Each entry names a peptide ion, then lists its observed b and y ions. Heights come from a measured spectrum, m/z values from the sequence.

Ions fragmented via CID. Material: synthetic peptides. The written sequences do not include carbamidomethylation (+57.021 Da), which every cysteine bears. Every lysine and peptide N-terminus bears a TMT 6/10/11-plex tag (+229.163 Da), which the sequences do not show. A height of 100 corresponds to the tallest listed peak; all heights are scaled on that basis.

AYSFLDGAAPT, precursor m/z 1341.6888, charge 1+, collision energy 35
{464.271, 2} <b2>
{551.303, 4} <b3>
{698.371, 6} <b4>
{811.455, 10} <b5>
{926.482, 55} <b6>
{983.504, 15} <b7>
{1054.541, 57} <b8>
{1125.578, 100} <b9>
{1222.631, 8} <b10>

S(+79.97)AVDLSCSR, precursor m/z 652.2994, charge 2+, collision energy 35
{262.151, 2} <y2>
{369.166, 2} <y6 2+>
{397.169, 13} <b1>
{422.182, 6} <y3>
{468.206, 2} <b2>
{509.214, 11} <y4>
{567.274, 14} <b3>
{622.298, 100} <y5>
{682.301, 41} <b4>
{737.325, 20} <y6>
{795.385, 8} <b5>
{836.393, 9} <y7>
{907.430, 24} <y8>

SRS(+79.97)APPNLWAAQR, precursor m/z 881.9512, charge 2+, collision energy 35
{303.178, 2} <y2>
{317.202, 6} <b1>
{372.711, 1} <y6 2+>
{374.215, 5} <y3>
{429.733, 1} <y7 2+>
{445.252, 10} <y4>
{453.226, 2} <b6 2+>
{473.303, 18} <b2>
{526.785, 1} <y9 2+>
{562.304, 2} <y10 2+>
{566.789, 1} <b8 2+>
{631.331, 18} <y5>
{640.302, 3} <b3>
{659.829, 10} <b9 2+>
{695.348, 5} <b10 2+>
{711.339, 17} <b4>
{723.854, 18} <y12 2+>
{730.866, 10} <b11 2+>
{744.415, 12} <y6>
{794.895, 16} <b12 2+>
{808.392, 5} <b5>
{858.458, 7} <y7>
{905.444, 1} <b6>
{955.511, 6} <y8>
{1019.487, 4} <b7>
{1052.564, 100} <y9>
{1123.601, 44} <y10>
{1132.571, 7} <b8>
{1290.599, 9} <y11>
{1318.651, 6} <b9>
{1389.688, 4} <b10>
{1446.700, 5} <y12>
{1588.783, 12} <b12>

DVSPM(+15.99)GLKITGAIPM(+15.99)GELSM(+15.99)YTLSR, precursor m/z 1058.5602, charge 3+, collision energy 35
{708.828, 25} <y12 2+>
{758.944, 12} <b10 2+>
{822.973, 50} <b12 2+>
{879.515, 100} <b13 2+>
{879.924, 88} <y16 2+>
{1001.560, 12} <b15 2+>
{1415.833, 12} <b9>
{1416.650, 62} <y12>

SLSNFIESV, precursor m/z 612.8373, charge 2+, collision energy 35
{205.118, 19} <y2>
{334.161, 16} <y3>
{430.286, 5} <b2>
{447.245, 11} <y4>
{517.318, 5} <b3>
{594.313, 100} <y5>
{631.361, 5} <b4>
{778.430, 30} <b5>
{891.514, 73} <b6>
{1020.556, 65} <b7>

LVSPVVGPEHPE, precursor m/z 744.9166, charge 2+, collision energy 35
{245.113, 9} <y2>
{343.254, 7} <b1>
{382.172, 5} <y3>
{442.323, 10} <b2>
{511.215, 2} <y4>
{529.355, 22} <b3>
{573.793, 1} <y11 2+>
{608.267, 6} <y5>
{622.864, 100} <b10 2+>
{626.407, 2} <b4>
{665.289, 17} <y6>
{671.390, 8} <b11 2+>
{725.476, 25} <b5>
{764.357, 4} <y7>
{824.544, 38} <b6>
{863.426, 1} <y8>
{881.566, 21} <b7>
{960.479, 6} <y9>
{1047.510, 6} <y10>
{1107.661, 35} <b9>
{1146.579, 5} <y11>
{1244.720, 14} <b10>

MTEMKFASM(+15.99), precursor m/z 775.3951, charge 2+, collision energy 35
{253.085, 1} <y2>
{361.211, 9} <b1>
{462.258, 3} <b2>
{471.191, 1} <y4>
{480.248, 2} <y6 2+>
{540.303, 22} <b5 2+>
{591.301, 15} <b3>
{595.293, 2} <y8 2+>
{613.838, 22} <b6 2+>
{649.356, 81} <b7 2+>
{692.872, 100} <b8 2+>
{722.341, 9} <b4>
{828.449, 3} <y5>
{959.489, 9} <y6>
{1079.599, 5} <b5>
{1088.532, 3} <y7>
{1189.579, 9} <y8>
{1226.668, 2} <b6>
{1297.705, 3} <b7>
{1384.737, 2} <b8>

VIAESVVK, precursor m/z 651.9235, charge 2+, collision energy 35
{329.239, 71} <b1>
{331.226, 3} <y4 2+>
{376.276, 77} <y1>
{431.266, 1} <y6 2+>
{442.323, 57} <b2>
{475.344, 57} <y2>
{487.808, 2} <y7 2+>
{513.360, 39} <b3>
{574.413, 25} <y3>
{642.402, 71} <b4>
{661.445, 50} <y4>
{729.434, 24} <b5>
{790.487, 37} <y5>
{828.503, 33} <b6>
{861.524, 73} <y6>
{927.571, 39} <b7>
{974.608, 100} <y7>

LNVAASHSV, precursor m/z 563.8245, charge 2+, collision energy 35
{205.118, 1} <y2>
{342.177, 6} <y3>
{343.254, 3} <b1>
{429.209, 8} <y4>
{457.297, 2} <b2>
{461.769, 42} <b7 2+>
{500.246, 5} <y5>
{505.285, 100} <b8 2+>
{556.366, 8} <b3>
{571.283, 2} <y6>
{627.403, 9} <b4>
{670.352, 2} <y7>
{698.440, 26} <b5>
{784.395, 3} <y8>
{785.472, 42} <b6>
{922.531, 3} <b7>

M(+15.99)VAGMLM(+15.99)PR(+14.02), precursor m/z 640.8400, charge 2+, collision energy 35
{189.135, 21} <y1>
{273.657, 2} <y4 2+>
{286.187, 27} <y2>
{339.177, 5} <y5 2+>
{377.206, 44} <b1>
{403.207, 2} <y7 2+>
{433.223, 11} <y3>
{452.741, 3} <y8 2+>
{476.274, 47} <b2>
{546.307, 21} <y4>
{547.311, 48} <b3>
{604.333, 43} <b4>
{677.347, 11} <y5>
{734.369, 47} <y6>
{735.373, 49} <b5>
{805.406, 60} <y7>
{848.457, 41} <b6>
{904.474, 61} <y8>
{995.493, 100} <b7>
{1092.545, 33} <b8>

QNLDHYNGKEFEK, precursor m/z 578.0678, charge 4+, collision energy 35
{358.229, 2} <b1>
{376.276, 8} <y1>
{419.224, 31} <b5 2+>
{472.272, 6} <b2>
{491.610, 7} <y8 3+>
{500.756, 12} <b6 2+>
{505.318, 9} <y2>
{510.281, 9} <b9 3+>
{537.296, 41} <y9 3+>
{553.295, 14} <b10 3+>
{557.778, 12} <b7 2+>
{569.847, 19} <y5 2+>
{585.356, 4} <b3>
{586.288, 3} <b8 2+>
{598.358, 19} <y6 2+>
{602.318, 8} <b11 3+>
{645.332, 7} <b12 3+>
{651.347, 3} <y12 3+>
{652.387, 10} <y3>
{655.379, 100} <y7 2+>
{700.383, 42} <b4>
{736.911, 76} <y8 2+>
{781.429, 5} <y4>
{805.441, 7} <y9 2+>
{837.442, 9} <b5>
{862.954, 3} <y10 2+>

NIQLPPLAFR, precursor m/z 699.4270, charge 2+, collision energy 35
{322.187, 2} <y2>
{344.213, 28} <b1>
{350.711, 2} <y6 2+>
{393.224, 3} <y3>
{457.297, 23} <b2>
{506.309, 2} <y4>
{585.356, 100} <b3>
{603.361, 7} <y5>
{795.493, 3} <b5>
{813.498, 22} <y7>
{941.557, 30} <y8>
{1005.629, 6} <b7>
{1054.641, 18} <y9>
{1076.667, 7} <b8>
{1223.735, 6} <b9>

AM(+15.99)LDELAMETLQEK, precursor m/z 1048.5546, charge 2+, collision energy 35
{376.276, 60} <y1>
{505.318, 40} <y2>
{633.377, 40} <y3>
{676.354, 60} <b4>
{746.461, 40} <y4>
{805.396, 40} <b5>
{847.509, 80} <y5>
{918.480, 40} <b6>
{976.551, 60} <y6>
{989.518, 40} <b7>
{1107.592, 60} <y7>
{1178.629, 80} <y8>
{1249.601, 20} <b9>
{1291.713, 40} <y9>
{1420.755, 100} <y10>
{1720.833, 20} <b13>

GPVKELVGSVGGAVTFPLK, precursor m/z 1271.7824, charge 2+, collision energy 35
{376.276, 17} <y1>
{483.313, 2} <b3>
{489.360, 7} <y2>
{559.842, 1} <y9 2+>
{586.413, 100} <y3>
{652.892, 2} <y11 2+>
{663.413, 4} <b9 2+>
{681.403, 1} <y12 2+>
{712.948, 5} <b10 2+>
{730.937, 1} <y13 2+>
{733.481, 27} <y4>
{741.458, 6} <b11 2+>
{769.969, 13} <b12 2+>
{805.488, 20} <b13 2+>
{834.529, 32} <y5>
{840.571, 16} <b4>
{855.022, 24} <b14 2+>
{905.546, 12} <b15 2+>
{933.597, 16} <y6>
{969.613, 38} <b5>
{979.080, 6} <b16 2+>
{1004.634, 9} <y7>
{1027.606, 5} <b17 2+>
{1030.630, 7} <y16 2+>
{1061.656, 12} <y8>
{1080.164, 2} <y17 2+>
{1082.697, 38} <b6>
{1084.148, 23} <b18 2+>
{1118.677, 41} <y9>
{1128.690, 13} <y18 2+>
{1181.766, 59} <b7>
{1217.745, 12} <y10>
{1238.787, 25} <b8>
{1304.778, 40} <y11>
{1325.819, 19} <b9>
{1361.799, 39} <y12>
{1424.888, 23} <b10>
{1460.867, 12} <y13>
{1481.909, 13} <b11>
{1538.931, 11} <b12>
{1573.952, 9} <y14>
{1609.968, 23} <b13>
{1702.994, 8} <y15>
{1709.036, 25} <b14>
{1810.084, 20} <b15>
{1957.152, 29} <b16>